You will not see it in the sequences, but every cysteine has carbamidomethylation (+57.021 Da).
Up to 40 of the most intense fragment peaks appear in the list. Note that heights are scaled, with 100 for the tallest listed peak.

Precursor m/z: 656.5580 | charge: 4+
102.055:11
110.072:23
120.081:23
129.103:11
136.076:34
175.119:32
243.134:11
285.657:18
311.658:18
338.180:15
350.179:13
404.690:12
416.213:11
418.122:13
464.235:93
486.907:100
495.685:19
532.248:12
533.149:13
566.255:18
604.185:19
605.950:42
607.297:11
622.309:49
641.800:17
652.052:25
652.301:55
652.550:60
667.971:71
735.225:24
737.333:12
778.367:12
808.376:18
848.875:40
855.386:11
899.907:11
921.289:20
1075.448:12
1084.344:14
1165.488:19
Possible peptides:
1. RRQEEIDYRPDGGAGDADFHYR	fairly high
Modified residues: none
Calculated mass: 2622.1960 Da
Share of listed intensity explained: 81%
Bond coverage: 10 of 21
Source protein: Chloride channel CLIC-like protein 1 (CLCC1, Q96S66)
Protein positions: 380-401
Organism: Homo sapiens
Residues whose order the peaks leave open: R1-E4, I6-D7, Y8-R9, P10-D11, G12-D16, F19-H20
Explained peaks:
102.06  imm(E)
110.07  imm(H)
120.08  imm(F)
136.08  imm(Y)
175.12  y1+
243.13  int. EI
285.66  b4++
311.66  y4++
338.18  y2+
350.18  b5++
404.69  y6++
416.21  b9+++
464.24  b7++
486.91  b11+++
532.25  int. DYRP
566.26  y15+++
605.95  b16+++
622.31  y4+
652.05  precursor-H2O++++
652.30  precursor-NH3++++
652.55  precursor-NH3++++ isotope
667.97  b18+++
737.33  y5+
778.37  b13-NH3++
808.38  y6+
848.88  y15++
899.91  b16-NH3++

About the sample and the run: The sample is from Homo sapiens. The proteins were cleaved with trypsin. Precursor fragmentation: HCD.